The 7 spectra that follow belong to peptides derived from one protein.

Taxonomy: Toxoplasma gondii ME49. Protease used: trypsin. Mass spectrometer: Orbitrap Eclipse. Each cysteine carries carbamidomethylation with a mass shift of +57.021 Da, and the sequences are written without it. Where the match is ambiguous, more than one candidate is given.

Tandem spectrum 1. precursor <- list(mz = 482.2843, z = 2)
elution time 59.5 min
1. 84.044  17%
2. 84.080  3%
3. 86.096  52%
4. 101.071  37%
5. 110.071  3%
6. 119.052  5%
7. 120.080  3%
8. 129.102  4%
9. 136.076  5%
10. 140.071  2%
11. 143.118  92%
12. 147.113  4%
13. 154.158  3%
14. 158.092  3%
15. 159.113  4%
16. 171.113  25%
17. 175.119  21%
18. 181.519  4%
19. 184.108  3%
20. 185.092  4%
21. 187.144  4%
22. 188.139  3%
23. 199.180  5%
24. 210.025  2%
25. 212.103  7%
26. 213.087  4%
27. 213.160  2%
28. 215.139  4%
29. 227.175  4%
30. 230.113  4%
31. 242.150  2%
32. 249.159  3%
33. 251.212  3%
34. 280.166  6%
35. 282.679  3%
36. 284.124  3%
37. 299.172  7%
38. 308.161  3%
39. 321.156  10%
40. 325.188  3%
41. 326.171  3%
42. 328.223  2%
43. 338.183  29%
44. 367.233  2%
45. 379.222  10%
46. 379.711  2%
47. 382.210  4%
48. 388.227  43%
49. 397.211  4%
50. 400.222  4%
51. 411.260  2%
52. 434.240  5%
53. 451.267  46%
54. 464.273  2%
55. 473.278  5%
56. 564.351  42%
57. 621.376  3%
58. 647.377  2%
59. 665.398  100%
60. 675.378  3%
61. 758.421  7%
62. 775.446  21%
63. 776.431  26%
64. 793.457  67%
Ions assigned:
- Q-NH3 immonium, 84.04
- L/I immonium, 86.10
- Q immonium, 101.07
- Y immonium, 136.08
- a2, 143.12
- y1-NH3, 158.09
- b2, 171.11
- y1, 175.12
- int TL-CO, 187.14
- int LL-CO, 199.18
- int QT-H2O, 212.10
- int TL, 215.14
- int LL, 227.18
- int QT, 230.11
- int LQ, 242.15
- y4 2+, 282.68
- b3, 299.17
- y2-NH3, 321.16
- int TLL, 328.22
- y2, 338.18
- b4-H2O, 382.21
- y6-H2O 2+, 388.23
- b4, 400.22
- y3-NH3, 434.24
- y3, 451.27
- precursor-H2O 2+, 473.28
- y4, 564.35
- y5, 665.40
- y6-H2O, 775.45
- y6-NH3, 776.43
- y6, 793.46
Sequence: GLQTLLYR 99%

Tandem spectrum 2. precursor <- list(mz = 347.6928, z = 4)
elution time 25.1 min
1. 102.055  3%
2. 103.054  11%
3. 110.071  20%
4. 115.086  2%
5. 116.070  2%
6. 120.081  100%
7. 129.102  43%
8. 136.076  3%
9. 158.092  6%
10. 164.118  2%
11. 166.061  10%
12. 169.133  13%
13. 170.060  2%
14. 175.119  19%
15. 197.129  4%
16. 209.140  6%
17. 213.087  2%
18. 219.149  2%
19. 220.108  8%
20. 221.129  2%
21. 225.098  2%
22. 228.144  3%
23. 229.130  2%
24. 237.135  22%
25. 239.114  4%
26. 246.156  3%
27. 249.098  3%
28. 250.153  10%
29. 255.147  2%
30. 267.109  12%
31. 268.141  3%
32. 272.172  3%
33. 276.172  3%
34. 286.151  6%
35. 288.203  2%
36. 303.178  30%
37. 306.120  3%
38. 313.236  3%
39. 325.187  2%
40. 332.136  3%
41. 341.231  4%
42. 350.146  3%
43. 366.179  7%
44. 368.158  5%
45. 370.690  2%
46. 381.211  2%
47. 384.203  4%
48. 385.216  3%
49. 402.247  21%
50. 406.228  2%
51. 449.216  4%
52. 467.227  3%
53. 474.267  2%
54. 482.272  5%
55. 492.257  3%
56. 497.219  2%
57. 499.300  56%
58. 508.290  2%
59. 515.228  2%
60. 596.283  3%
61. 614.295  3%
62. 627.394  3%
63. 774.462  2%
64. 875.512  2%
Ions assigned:
- E immonium, 102.06
- H immonium, 110.07
- F immonium, 120.08
- y1-NH3, 158.09
- int PV-CO, 169.13
- y1, 175.12
- int PV, 197.13
- int VH-CO, 209.14
- a2, 219.15
- y2-H2O, 228.14
- int VH, 237.14
- int HE-CO, 239.11
- y2, 246.16
- int HE-H2O, 249.10
- y5 2+, 250.15
- int HE, 267.11
- int FK, 276.17
- y3-NH3, 286.15
- y3, 303.18
- int PVGA, 325.19
- int HET-H2O, 350.15
- int VHE, 366.18
- int HET, 368.16
- y10 3+, 381.21
- b3, 384.20
- y4-NH3, 385.22
- y4, 402.25
- int VHET, 467.23
- y5-NH3, 482.27
- y5, 499.30
- int HETF, 515.23
- b5-H2O, 596.28
- b5, 614.30
- y6, 627.39
- y7, 774.46
- y8, 875.51
Sequence: FVHETFKPVGAR 99%

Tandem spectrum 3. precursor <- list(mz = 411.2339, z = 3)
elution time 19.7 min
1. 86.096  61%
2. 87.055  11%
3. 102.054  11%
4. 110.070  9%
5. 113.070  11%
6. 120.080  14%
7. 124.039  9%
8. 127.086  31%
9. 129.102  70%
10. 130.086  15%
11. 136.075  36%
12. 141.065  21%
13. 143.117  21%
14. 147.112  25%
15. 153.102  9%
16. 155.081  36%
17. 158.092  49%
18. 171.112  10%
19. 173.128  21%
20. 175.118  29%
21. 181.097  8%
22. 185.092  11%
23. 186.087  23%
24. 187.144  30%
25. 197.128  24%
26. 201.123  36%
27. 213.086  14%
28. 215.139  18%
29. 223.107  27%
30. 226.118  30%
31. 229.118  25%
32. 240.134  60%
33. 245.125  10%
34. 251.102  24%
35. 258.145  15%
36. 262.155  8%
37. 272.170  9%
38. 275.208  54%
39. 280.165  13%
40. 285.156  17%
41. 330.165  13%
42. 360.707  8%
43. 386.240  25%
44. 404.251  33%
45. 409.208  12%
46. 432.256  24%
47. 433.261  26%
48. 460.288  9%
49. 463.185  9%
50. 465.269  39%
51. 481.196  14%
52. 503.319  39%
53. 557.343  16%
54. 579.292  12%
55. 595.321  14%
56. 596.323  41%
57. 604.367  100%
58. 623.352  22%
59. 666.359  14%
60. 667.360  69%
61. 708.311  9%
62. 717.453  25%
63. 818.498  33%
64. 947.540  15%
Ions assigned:
- L/I immonium, 86.10
- a1, 87.06
- E immonium, 102.05
- y1-H2O, 129.10
- y1-NH3, 130.09
- y1, 147.11
- a2, 158.09
- b2, 186.09
- y2, 275.21
- b3, 285.16
- int VET, 330.17
- y3-H2O, 386.24
- y3, 404.25
- y8-H2O 2+, 465.27
- y4, 503.32
- y5, 604.37
- y6, 717.45
- y7, 818.50
- y8, 947.54
Sequence: NAVETITVEKK 99%

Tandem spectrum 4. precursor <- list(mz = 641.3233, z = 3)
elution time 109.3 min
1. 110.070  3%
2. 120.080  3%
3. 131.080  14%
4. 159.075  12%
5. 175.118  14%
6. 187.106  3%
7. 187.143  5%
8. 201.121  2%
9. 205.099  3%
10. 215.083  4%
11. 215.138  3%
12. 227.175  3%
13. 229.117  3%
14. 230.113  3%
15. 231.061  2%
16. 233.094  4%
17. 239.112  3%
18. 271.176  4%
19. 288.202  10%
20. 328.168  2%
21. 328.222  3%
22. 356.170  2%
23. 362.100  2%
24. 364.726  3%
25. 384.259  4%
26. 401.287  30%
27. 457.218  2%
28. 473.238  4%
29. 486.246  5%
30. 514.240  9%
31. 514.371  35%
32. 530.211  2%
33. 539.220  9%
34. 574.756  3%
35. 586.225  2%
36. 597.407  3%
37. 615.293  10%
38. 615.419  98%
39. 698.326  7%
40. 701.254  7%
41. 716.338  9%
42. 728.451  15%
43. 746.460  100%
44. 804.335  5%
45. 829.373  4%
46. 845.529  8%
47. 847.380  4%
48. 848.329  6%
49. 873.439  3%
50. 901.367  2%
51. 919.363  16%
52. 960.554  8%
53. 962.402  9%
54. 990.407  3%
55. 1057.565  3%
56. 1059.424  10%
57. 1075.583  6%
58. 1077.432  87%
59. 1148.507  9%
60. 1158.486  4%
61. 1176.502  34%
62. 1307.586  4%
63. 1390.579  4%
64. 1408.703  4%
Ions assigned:
- H immonium, 110.07
- F immonium, 120.08
- a2, 131.08
- b2, 159.08
- y1, 175.12
- int TL-CO, 187.14
- int TM-CO, 205.10
- int TM-H2O, 215.08
- int TL, 215.14
- int LL, 227.18
- b3, 230.11
- int DD, 231.06
- int TM, 233.09
- int HT, 239.11
- y2-NH3, 271.18
- y2, 288.20
- int TLL, 328.22
- int AFH, 356.17
- int MDD, 362.10
- y6-H2O 2+, 364.73
- y3-NH3, 384.26
- y3, 401.29
- int AFHT, 457.22
- a5, 486.25
- b5, 514.24
- y4, 514.37
- b10-H2O 2+, 530.21
- b10 2+, 539.22
- y5-H2O, 597.41
- b6, 615.29
- y5, 615.42
- b7-H2O, 698.33
- b7, 716.34
- y6-H2O, 728.45
- y6, 746.46
- b8-H2O, 829.37
- y7, 845.53
- b8, 847.38
- y15-H2O 2+, 873.44
- y8, 960.55
- b9, 962.40
- y9-H2O, 1057.57
- b10-H2O, 1059.42
- y9, 1075.58
- b10, 1077.43
- a11, 1148.51
- b11-H2O, 1158.49
- b11, 1176.50
- b13-H2O, 1390.58
- y12, 1408.70
Sequence: SAAFHTTMDDVMTLLLR 99%

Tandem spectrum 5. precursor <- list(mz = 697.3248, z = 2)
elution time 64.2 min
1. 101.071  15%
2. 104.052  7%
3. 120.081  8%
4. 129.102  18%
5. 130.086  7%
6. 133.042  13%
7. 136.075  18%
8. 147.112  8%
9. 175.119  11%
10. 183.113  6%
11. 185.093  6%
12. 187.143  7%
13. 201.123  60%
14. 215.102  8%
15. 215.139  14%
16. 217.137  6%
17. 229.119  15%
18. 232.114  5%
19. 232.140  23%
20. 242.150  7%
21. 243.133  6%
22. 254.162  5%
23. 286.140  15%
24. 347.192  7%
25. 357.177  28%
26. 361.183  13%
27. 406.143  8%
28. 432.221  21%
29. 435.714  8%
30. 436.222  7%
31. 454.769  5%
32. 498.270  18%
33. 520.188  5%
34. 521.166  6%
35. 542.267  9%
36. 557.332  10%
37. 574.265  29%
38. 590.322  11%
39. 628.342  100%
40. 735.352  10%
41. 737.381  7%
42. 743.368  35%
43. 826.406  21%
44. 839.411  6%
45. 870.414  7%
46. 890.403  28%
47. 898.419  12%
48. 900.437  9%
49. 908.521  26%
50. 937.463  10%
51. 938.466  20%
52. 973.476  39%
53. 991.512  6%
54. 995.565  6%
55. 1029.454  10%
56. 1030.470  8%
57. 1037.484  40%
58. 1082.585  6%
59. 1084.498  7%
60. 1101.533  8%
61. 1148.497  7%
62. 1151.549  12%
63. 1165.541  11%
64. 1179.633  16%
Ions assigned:
- Q immonium, 101.07
- M immonium, 104.05
- F immonium, 120.08
- y1, 175.12
- a2, 201.12
- b2, 229.12
- y2, 232.14
- int IQ, 242.15
- b3, 357.18
- y3, 361.18
- y4, 432.22
- y10-H2O 2+, 574.27
- y6, 628.34
- y7, 743.37
- y8-CH4SO, 826.41
- y8, 890.40
- y9-CH4SO, 973.48
- y10-CH4SO, 1101.53
- y10-NH3, 1148.50
- y10, 1165.54
Sequence: DIQFM[Oxidation]DPVAEGR 99%

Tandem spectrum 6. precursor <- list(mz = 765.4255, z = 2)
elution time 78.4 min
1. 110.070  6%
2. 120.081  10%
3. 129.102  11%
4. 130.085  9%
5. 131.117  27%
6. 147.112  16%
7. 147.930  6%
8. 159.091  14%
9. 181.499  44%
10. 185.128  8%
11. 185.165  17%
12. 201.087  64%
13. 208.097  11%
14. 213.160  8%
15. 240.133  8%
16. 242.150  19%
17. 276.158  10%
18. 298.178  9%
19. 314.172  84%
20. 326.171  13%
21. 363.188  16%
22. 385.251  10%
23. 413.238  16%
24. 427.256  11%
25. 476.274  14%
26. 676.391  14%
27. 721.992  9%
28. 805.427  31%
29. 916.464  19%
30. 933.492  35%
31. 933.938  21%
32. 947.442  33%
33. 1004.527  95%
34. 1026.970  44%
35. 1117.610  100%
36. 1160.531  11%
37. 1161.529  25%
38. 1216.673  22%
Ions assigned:
- y1-H2O, 129.10
- y1-NH3, 130.09
- y1, 147.11
- int LA, 185.13
- int LV-CO, 185.17
- b2, 201.09
- int LV, 213.16
- y2, 276.16
- b3, 314.17
- y3, 363.19
- b4, 413.24
- y4, 476.27
- y6, 676.39
- y7, 805.43
- y8-NH3, 916.46
- y8, 933.49
- y9, 1004.53
- y10, 1117.61
- y11, 1216.67
Sequence: AELVLAQESLLSEK 99%

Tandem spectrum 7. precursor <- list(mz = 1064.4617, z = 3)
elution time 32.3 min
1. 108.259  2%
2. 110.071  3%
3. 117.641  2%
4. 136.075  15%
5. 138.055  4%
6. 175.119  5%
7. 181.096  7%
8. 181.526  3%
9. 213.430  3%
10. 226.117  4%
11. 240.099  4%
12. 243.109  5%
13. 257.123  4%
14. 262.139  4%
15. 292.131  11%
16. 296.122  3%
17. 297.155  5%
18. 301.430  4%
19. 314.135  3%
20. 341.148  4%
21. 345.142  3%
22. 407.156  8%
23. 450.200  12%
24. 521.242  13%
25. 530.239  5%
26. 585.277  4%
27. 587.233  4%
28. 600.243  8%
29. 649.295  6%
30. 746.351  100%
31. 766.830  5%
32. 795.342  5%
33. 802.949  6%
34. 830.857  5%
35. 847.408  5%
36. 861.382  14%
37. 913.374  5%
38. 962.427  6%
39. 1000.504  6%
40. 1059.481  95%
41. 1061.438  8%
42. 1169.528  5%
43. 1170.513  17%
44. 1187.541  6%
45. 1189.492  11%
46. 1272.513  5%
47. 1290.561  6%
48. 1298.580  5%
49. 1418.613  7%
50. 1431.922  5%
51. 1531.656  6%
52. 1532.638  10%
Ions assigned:
- H immonium, 110.07
- Y immonium, 136.08
- int QN, 243.11
- int QQ, 257.12
- y2, 262.14
- b2, 292.13
- int PTD-H2O, 296.12
- int PQA, 297.16
- int PTD, 314.14
- int DPQ, 341.15
- int QSE, 345.14
- b3, 407.16
- y4, 450.20
- y5, 521.24
- y10 2+, 530.24
- y11-H2O 2+, 585.28
- int PQAGMD, 600.24
- y6, 649.30
- y7, 746.35
- b12 2+, 766.83
- b6, 795.34
- b13 2+, 830.86
- y8, 861.38
- y9, 962.43
- y10, 1059.48
- b8, 1061.44
- y11-H2O, 1169.53
- y11-NH3, 1170.51
- y11, 1187.54
- b9, 1189.49
- b10-H2O, 1272.51
- b10, 1290.56
- y12-NH3, 1298.58
- b11, 1418.61
- y14, 1531.66
- b12, 1532.64
Sequence: YQDQM[Oxidation]IHEQTQNQSEQQPTDPQAGMDK 99%

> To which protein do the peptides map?
Inner membrane complex protein IMC2A (IMC2A, S8G6H2).

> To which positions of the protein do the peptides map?
SAAFHTTMDDVMTLLLR (122-138), YQDQMIHEQTQNQSEQQPTDPQAGMDK (166-192), NAVETITVEKK (372-382), DIQFMDPVAEGR (777-788), AELVLAQESLLSEK (1169-1182), GLQTLLYR (1431-1438), FVHETFKPVGAR (1473-1484).

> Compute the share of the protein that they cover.
7% (101 of 1491 residues).